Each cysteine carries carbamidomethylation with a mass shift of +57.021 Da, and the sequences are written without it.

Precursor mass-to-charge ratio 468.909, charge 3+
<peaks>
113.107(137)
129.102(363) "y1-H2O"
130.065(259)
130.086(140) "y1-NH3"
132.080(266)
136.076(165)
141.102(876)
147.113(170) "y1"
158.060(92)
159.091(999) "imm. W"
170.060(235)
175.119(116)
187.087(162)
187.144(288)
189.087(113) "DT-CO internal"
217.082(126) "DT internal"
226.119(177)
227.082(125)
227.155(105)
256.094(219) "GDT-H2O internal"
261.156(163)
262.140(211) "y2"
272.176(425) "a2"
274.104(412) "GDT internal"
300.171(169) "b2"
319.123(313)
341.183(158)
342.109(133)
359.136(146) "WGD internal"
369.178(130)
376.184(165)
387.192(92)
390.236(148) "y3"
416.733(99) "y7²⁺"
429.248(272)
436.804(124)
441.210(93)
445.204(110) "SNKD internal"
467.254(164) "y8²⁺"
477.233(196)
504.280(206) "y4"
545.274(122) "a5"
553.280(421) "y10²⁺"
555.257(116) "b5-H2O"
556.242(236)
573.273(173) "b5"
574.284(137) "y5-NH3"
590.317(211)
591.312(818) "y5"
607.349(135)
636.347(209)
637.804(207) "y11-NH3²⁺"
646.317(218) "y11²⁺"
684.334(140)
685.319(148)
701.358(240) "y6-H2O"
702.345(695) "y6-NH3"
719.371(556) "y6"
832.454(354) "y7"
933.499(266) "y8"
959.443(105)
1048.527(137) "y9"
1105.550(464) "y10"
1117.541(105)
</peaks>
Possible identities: {"IWGDTLQSNKDK": "99%"}
Modified residues: none | Calculated mass: 1403.7045 Da | Cleavages seen: 11 of 11 | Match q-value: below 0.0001 | Source protein: Hydroxymycolate synthase MmaA4 (mmaA4, Q79FX8) | Location: 247-258 | Measured neutral mass: 1403.705 Da | Residues the ladder does not order: none

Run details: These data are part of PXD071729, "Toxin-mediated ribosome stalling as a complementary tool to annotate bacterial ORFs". Sample source (organism): Mycobacterium tuberculosis H37Rv. The enzyme used for digestion was trypsin. Run on Orbitrap Eclipse.